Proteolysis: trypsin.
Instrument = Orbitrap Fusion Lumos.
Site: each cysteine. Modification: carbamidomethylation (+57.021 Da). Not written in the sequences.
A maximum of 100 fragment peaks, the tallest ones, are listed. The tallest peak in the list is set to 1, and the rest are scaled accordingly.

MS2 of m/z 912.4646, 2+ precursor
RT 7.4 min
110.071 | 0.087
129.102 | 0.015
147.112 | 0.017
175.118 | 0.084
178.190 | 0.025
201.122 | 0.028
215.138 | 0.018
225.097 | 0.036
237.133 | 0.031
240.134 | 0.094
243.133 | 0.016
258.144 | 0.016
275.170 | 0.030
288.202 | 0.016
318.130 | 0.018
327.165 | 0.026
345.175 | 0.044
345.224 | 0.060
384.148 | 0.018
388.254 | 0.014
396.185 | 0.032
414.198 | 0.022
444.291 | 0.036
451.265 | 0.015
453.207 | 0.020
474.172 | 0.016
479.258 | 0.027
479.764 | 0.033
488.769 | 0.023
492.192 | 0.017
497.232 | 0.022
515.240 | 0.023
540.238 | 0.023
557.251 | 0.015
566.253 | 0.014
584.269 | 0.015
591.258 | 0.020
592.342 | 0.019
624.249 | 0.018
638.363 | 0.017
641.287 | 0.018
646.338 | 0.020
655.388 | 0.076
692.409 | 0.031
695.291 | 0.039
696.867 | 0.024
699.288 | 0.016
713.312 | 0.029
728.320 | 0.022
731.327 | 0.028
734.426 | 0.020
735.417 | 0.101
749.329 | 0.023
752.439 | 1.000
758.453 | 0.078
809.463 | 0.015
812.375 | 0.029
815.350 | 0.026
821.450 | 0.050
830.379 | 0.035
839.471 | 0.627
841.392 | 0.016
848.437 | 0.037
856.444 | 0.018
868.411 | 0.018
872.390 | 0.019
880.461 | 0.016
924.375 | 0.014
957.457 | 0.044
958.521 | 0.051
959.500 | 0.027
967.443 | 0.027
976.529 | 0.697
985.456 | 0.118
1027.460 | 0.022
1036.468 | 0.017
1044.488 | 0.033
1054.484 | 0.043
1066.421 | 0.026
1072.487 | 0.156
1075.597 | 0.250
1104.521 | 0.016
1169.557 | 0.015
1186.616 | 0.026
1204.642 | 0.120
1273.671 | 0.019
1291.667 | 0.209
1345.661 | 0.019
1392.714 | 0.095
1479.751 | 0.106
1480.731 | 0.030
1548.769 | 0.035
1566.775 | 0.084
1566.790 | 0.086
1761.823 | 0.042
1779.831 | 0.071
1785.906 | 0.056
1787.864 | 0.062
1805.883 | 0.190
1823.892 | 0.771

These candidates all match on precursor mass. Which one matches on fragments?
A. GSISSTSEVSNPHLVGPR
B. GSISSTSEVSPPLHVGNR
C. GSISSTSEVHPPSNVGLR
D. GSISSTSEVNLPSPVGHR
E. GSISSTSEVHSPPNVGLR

E, which is GSISSTSEVHSPPNVGLR.

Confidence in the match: near certain
Interpreted peaks:
110.071 → immonium H
175.118 → y1
201.122 → int. SI
225.097 → int. HS
237.133 → int. VH
240.134 → b3-H2O
258.144 → b3
288.202 → y2
318.130 → int. TSE
327.165 → b4-H2O
345.175 → b4
345.224 → y3
396.185 → int. SPPN
414.198 → b5-H2O
444.291 → y4
453.207 → int. SEVH
479.764 → y9-H2O²⁺
488.769 → y9²⁺
515.240 → b6-H2O
638.363 → y6-NH3
646.338 → y12²⁺
655.388 → y6
696.867 → y13²⁺
735.417 → y7-NH3
749.329 → b8
752.439 → y7
830.379 → b9-H2O
839.471 → y8
957.457 → a10
958.521 → y9-H2O
959.500 → y9-NH3
967.443 → b10-H2O
976.529 → y9
985.456 → b10
1044.488 → a11
1054.484 → b11-H2O
1072.487 → b11
1075.597 → y10
1204.642 → y11
1273.671 → y12-H2O
1291.667 → y12
1392.714 → y13
1479.751 → y14
1548.769 → y15-H2O
1566.790 → y15